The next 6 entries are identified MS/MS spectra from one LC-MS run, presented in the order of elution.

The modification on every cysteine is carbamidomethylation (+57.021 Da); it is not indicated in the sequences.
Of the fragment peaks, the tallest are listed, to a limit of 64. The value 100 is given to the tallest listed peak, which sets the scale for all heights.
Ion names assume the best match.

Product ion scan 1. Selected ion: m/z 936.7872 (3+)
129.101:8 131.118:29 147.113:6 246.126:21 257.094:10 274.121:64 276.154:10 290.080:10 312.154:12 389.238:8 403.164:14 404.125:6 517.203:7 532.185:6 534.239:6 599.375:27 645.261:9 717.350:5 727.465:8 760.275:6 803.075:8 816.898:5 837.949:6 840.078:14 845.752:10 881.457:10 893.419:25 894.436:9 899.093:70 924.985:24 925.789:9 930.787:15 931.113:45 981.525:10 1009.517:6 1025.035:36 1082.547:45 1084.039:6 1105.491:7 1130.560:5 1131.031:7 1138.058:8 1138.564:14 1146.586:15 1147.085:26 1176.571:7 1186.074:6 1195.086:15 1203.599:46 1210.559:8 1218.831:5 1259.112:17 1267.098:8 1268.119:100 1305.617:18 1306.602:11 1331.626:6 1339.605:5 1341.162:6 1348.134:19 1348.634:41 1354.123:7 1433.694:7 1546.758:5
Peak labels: 147.11 is y1, 276.15 is y2, 389.24 is y3, 599.38 is y5, 727.47 is y6, 1176.57 is y9, 1305.62 is y10, 1433.69 is y11, 717.35 is y11^2+, 837.95 is y13^2+, 881.46 is y14^2+, 924.99 is y15^2+, 981.53 is y16^2+, 1025.04 is y17^2+, 1082.55 is y18^2+, 1146.59 is y19^2+, 1203.60 is y20^2+, 1268.12 is y21^2+, 845.75 is y21^3+, 1348.13 is y22^2+, 899.09 is y22^3+, 274.12 is b2, 403.16 is b3, 517.20 is b4, 645.26 is b5, 816.90 is b14^2+, 1105.49 is b18^2+, 1210.56 is b20^2+, 1267.10 is b21^2+, 1331.63 is b22^2+, 129.10 is y1-H2O, 1138.06 is y19-NH3^2+, 1195.09 is y20-NH3^2+, 1259.11 is y21-H2O^2+, 1339.61 is y22-NH3^2+, 246.13 is a2, 930.79 is precursor-H2O^3+, 931.11 is precursor-NH3^3+, 290.08 is int. CE, 404.13 is int. CEN, 1138.56 is y19-NH3^2+ iso1, 1147.09 is y19^2+ iso1, 1348.63 is y22^2+ iso1
Match: ICENQDSISSKLKECCEKPLLEK
Posterior probability: 0.99
Mods: only the fixed ones | Calculated mass: 2807.3504 Da | Intensity explained: 81% | From protein: Albumin (ALB, P02768) | Protein's organism: Homo sapiens | Measured neutral mass: 2807.340 Da | Residues whose order the peaks leave open: K11-L12, C15-E17, P19-L20

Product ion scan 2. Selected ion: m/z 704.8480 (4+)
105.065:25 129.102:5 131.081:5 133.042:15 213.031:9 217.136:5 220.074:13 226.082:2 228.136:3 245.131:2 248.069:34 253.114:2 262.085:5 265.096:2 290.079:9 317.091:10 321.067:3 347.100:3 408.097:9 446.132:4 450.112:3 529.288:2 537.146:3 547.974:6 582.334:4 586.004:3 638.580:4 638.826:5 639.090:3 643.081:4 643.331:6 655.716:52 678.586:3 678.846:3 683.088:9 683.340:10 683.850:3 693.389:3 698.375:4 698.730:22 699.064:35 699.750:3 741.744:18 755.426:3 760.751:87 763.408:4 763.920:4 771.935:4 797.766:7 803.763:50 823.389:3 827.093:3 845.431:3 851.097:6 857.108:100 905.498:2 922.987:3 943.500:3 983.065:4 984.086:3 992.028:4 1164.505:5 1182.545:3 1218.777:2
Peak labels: 582.33 is y6, 547.97 is y15^3+, 983.07 is y18^2+, 655.72 is y18^3+, 698.73 is y19^3+, 741.74 is y20^3+, 760.75 is y21^3+, 803.76 is y22^3+, 857.11 is y23^3+, 643.08 is y23^4+, 683.09 is y24^4+, 248.07 is b2, 408.10 is b3, 537.15 is b4, 763.41 is y14-NH3^2+, 220.07 is a2, 262.09 is int. CE-CO, 290.08 is int. CE, 321.07 is int. CC, 347.10 is int. CEG, 450.11 is int. CCE, 133.04 is C(cam) immonium, 643.33 is y23^4+ iso1, 683.34 is y24^4+ iso1, 699.06 is y19^3+ iso1
Match: SCCEGEEPLIVPEVRRPPEPAAAPR
Posterior probability: 0.90
Mods: only the fixed ones | Calculated mass: 2815.3745 Da | Intensity explained: 75% | From protein: Fibulin-2 (FBLN2, P98095) | Protein's organism: Homo sapiens | Measured neutral mass: 2815.363 Da | Residues whose order the peaks leave open: P8-I10, V11-E19, P20-R25

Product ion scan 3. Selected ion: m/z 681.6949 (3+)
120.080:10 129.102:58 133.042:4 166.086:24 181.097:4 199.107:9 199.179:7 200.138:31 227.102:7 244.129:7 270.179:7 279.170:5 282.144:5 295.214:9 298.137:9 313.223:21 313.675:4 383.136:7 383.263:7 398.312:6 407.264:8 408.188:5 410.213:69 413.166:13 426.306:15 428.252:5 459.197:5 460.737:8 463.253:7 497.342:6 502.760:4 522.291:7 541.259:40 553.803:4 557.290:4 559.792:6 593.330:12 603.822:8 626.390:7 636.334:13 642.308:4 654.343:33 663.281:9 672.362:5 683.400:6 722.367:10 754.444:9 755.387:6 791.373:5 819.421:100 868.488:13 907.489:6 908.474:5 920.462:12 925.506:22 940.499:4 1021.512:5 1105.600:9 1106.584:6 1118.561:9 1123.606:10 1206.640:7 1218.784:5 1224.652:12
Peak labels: 166.09 is y1, 279.17 is y2, 407.26 is y3, 522.29 is y4, 593.33 is y5, 722.37 is y6, 819.42 is y7, 410.21 is y7^2+, 920.46 is y8, 460.74 is y8^2+, 1021.51 is y9, 1118.56 is y10, 559.79 is y10^2+, 200.14 is b2, 313.22 is b3, 426.31 is b4, 497.34 is b5, 626.39 is b6, 683.40 is b7, 754.44 is b8, 868.49 is b9, 925.51 is b10, 463.25 is b10^2+, 1123.61 is b12, 1224.65 is b13, 295.21 is b3-H2O, 907.49 is b10-H2O, 908.47 is b10-NH3, 1105.60 is b12-H2O, 1106.58 is b12-NH3, 1206.64 is b13-H2O, 603.82 is b13-H2O^2+, 398.31 is a4, 181.10 is int. PT-H2O, 199.11 is int. PT, 227.10 is int. PE, 244.13 is int. DK, 298.14 is int. PEA, 413.17 is int. PEAD, 428.25 is int. ADKI, 541.26 is int. PEADK, 654.34 is int. PEADKI, 120.08 is F immonium
Match: AKIIAEGANGPTTPEADKIF
Posterior probability: 0.99
Mods: none | Calculated mass: 2042.0684 Da | Intensity explained: 78% | Measured neutral mass: 2042.063 Da | Residues whose order the peaks leave open: A1-K2

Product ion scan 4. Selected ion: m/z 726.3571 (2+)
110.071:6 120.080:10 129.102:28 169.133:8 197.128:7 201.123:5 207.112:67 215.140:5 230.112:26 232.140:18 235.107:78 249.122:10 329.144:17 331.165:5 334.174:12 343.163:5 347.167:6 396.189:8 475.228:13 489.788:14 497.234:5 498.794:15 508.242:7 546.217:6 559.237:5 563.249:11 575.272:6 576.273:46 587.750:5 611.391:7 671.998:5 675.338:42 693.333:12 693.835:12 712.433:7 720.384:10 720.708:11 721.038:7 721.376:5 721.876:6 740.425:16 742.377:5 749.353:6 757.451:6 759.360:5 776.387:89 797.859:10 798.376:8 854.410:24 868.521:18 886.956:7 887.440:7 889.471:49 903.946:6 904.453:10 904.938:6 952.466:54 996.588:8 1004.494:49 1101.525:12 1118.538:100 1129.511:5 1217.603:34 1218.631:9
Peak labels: 232.14 is y2, 347.17 is y3, 475.23 is y4, 576.27 is y5, 675.34 is y6, 776.39 is y7, 889.47 is y8, 1004.49 is y9, 1118.54 is y10, 1217.60 is y11, 235.11 is b2, 334.17 is b3, 563.25 is b5, 559.24 is y5-NH3, 1101.53 is y10-NH3, 546.22 is b5-NH3, 759.36 is b7-H2O, 207.11 is a2, 197.13 is int. LT-H2O, 201.12 is int. TV, 215.14 is int. LT, 230.11 is int. TQ, 329.14 is int. VND, 343.16 is int. NDL, 120.08 is F immonium
Match: SFVNDLTVTQDGR
Posterior probability: 0.99
Mods: none | Calculated mass: 1450.7052 Da | Intensity explained: 64% | From protein: Adipocyte plasma membrane-associated protein (APMAP, Q9HDC9) | Protein's organism: Homo sapiens | Measured neutral mass: 1450.700 Da | Residues whose order the peaks leave open: S1-F2, G12-R13

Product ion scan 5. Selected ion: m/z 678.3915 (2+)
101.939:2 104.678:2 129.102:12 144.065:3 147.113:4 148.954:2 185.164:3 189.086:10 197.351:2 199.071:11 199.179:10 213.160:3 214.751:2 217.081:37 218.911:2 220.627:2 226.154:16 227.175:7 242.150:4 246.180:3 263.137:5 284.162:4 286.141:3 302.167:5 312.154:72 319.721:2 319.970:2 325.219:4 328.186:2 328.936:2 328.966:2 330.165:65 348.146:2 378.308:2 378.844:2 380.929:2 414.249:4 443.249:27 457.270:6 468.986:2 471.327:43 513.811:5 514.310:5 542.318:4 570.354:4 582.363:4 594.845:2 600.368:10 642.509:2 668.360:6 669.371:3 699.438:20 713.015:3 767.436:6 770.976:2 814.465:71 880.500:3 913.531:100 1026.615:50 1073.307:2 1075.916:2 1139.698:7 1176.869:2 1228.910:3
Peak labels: 147.11 is y1, 246.18 is y2, 471.33 is y4, 600.37 is y5, 699.44 is y6, 814.47 is y7, 913.53 is y8, 457.27 is y8^2+, 1026.62 is y9, 513.81 is y9^2+, 1139.70 is y10, 570.35 is y10^2+, 217.08 is b2, 330.17 is b3, 443.25 is b4, 542.32 is b5, 129.10 is y1-H2O, 582.36 is y5-H2O, 199.07 is b2-H2O, 312.15 is b3-H2O, 189.09 is a2, 302.17 is a3, 185.16 is int. LV-CO, 199.18 is int. LL-CO, 213.16 is int. LV, 226.15 is int. PK, 227.18 is int. LL, 328.19 is int. LVD, 514.31 is y9^2+ iso1
Match: DTLLVDVEPKVK
Posterior probability: 0.99
Mods: none | Calculated mass: 1354.7708 Da | Intensity explained: 87% | From protein: Small nuclear ribonucleoprotein Sm D1 (SNRPD1, P62314) | Protein's organism: Homo sapiens | Measured neutral mass: 1354.768 Da | Residues whose order the peaks leave open: D1-T2, P9-K10

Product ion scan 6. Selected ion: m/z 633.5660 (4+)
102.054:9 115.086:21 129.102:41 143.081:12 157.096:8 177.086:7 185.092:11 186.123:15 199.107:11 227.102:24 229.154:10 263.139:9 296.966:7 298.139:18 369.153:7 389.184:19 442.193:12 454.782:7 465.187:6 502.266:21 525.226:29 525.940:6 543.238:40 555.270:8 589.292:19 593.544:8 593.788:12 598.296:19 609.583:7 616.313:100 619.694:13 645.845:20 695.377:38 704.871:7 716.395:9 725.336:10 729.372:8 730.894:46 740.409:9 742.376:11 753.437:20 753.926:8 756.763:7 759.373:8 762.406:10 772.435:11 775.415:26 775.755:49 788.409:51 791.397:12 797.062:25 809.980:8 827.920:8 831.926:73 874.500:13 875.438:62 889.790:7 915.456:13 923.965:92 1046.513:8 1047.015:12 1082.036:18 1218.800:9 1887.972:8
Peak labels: 645.85 is y10^2+, 695.38 is y11^2+, 730.89 is y12^2+, 788.41 is y13^2+, 525.94 is y13^3+, 831.93 is y14^2+, 875.44 is y15^2+, 923.97 is y16^2+, 616.31 is y16^3+, 1046.51 is y19^2+, 1082.04 is y20^2+, 797.06 is y22^3+, 143.08 is b2, 915.46 is y16-NH3^2+, 115.09 is a2, 157.10 is int. PS-CO, 185.09 is int. PS, 199.11 is int. TP, 227.10 is int. PE, 298.14 is int. APE, 442.19 is int. PEASG, 543.24 is int. PEASGT, 102.05 is E immonium, 1047.02 is y19^2+ iso1
Match: AAPEASGTPSSDAVSRLEEEMRKL
Posterior probability: 0.90
Mods: none | Calculated mass: 2530.2333 Da | Intensity explained: 58% | From protein: Coronin-1A (CORO1A, P31146) | Protein's organism: Homo sapiens | Measured neutral mass: 2530.235 Da | Residues whose order the peaks leave open: P3-E4, S6-T8, S15-L24

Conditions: The sample analysed here came from Homo sapiens. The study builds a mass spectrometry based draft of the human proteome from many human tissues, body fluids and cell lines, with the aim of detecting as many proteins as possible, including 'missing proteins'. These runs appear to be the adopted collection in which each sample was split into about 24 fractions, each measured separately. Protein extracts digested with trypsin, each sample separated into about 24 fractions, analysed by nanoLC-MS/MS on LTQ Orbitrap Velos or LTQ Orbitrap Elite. The data were collected using HCD fragmentation.